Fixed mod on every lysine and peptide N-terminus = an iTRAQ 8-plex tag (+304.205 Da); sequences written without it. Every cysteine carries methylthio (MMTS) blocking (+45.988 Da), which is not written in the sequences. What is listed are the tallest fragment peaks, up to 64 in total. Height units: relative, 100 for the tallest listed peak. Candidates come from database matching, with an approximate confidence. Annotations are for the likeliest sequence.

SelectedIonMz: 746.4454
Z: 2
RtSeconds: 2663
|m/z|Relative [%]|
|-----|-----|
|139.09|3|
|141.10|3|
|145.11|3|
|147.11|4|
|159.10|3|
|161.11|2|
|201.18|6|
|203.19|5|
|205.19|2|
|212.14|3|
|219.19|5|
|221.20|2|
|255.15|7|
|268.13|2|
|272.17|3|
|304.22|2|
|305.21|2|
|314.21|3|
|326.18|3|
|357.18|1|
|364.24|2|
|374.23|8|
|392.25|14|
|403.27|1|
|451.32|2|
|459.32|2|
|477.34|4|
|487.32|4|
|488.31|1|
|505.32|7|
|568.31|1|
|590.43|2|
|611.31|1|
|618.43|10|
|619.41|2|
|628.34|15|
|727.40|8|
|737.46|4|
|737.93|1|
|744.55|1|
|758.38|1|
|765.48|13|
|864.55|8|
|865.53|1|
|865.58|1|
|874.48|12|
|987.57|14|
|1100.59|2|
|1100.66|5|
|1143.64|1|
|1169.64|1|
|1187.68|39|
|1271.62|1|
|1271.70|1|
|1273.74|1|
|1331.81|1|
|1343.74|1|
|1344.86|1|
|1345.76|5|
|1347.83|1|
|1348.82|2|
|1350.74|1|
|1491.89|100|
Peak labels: 255.15 y_2-NH3, 272.17 y_2, 305.21 intact tag, 326.18 y_3-NH3, 357.18 int(PTSA), 364.24 a_1, 392.25 b_1, 477.34 a_2, 487.32 b_2-H2O, 505.32 b_2, 611.31 y_6-NH3, 628.34 y_6, 727.40 y_7, 737.93 precursor-NH3^2, 765.48 b_4, 864.55 b_5, 874.48 y_8, 987.57 y_9, 1100.66 y_10, 1491.89 precursor
Rank 1: SILFVPTSAPR - near certain, 99%
PTMs: only the fixed ones
Chemical formula: C62[13C]7H114N17[15N]O18
Mass error: -0.1 ppm
Explained intensity: 61%
Bonds covered: 6 of 10
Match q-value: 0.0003
Species: Homo sapiens

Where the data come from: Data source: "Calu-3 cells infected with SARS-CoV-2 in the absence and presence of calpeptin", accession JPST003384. Taxon: Homo sapiens. Recorded for this sample: strain: Calu-3; material: cells. Proteolysis was carried out with trypsin. Source instrument: TripleTOF 5600.